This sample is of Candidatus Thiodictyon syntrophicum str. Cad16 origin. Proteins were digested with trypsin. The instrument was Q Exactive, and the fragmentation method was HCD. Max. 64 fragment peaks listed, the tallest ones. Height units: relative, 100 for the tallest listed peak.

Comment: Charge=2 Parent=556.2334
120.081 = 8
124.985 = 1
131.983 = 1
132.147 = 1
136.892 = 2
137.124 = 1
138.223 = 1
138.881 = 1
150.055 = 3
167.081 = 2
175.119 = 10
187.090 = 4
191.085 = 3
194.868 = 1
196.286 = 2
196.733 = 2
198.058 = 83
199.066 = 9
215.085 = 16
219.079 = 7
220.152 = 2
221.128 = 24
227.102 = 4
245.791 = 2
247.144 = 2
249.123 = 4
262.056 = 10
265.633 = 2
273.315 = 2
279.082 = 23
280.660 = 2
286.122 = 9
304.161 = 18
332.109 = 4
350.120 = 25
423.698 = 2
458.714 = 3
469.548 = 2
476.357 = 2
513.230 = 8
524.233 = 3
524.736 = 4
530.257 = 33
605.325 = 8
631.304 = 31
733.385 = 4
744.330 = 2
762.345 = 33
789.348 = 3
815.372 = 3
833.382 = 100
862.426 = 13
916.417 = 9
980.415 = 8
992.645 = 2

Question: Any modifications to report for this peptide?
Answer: Yes, it has oxidation on M2.

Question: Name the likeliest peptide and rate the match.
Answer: MM(ox)AMTPEER, probability 98%

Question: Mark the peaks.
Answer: 175.119 [y1]; 304.161 [y2]; 530.257 [y4]; 265.633 [y4++]; 631.304 [y5]; 762.345 [y6]; 833.382 [y7]; 980.415 [y8]; 279.082 [b2]; 350.120 [b3]; 513.230 [y4-NH3]; 744.330 [y6-H2O]; 815.372 [y7-H2O]; 916.417 [y8-CH4SO]; 215.085 [b2-CH4SO]; 286.122 [b3-CH4SO]; 332.109 [b3-H2O]; 524.233 [precursor-CH4SO++]; 191.085 [internal M(ox)A-CO]; 219.079 [internal M(ox)A]; 227.102 [internal PE]; 524.736 [precursor-CH4SO++ isotope]

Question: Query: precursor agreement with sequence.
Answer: The mass error is +1.3 ppm, as the calculated m/z is 556.2327.